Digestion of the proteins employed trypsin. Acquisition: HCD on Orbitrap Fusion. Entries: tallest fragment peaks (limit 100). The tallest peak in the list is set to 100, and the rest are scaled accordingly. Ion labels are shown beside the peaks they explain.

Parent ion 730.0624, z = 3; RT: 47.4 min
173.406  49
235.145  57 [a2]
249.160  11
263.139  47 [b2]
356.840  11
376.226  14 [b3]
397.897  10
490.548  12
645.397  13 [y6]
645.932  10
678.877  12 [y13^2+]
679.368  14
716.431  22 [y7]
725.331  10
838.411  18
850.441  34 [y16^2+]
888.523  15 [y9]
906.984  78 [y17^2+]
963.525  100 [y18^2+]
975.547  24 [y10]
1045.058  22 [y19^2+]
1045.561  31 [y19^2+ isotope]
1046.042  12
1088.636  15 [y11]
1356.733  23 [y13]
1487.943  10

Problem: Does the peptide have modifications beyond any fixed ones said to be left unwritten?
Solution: No.

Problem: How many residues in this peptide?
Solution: A total of 20 residues.

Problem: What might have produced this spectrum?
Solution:
#1 VYIIDEVHMLSTAASNALLK, probability 99%

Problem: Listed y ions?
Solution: y6, y7, y9, y10, y11, y13, y16, y17, y18 and y19.

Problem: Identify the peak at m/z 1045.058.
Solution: The ion y19^2+ accounts for m/z 1045.058: the last 19 residues (YIIDEVHMLSTAASNALLK), charge 2+.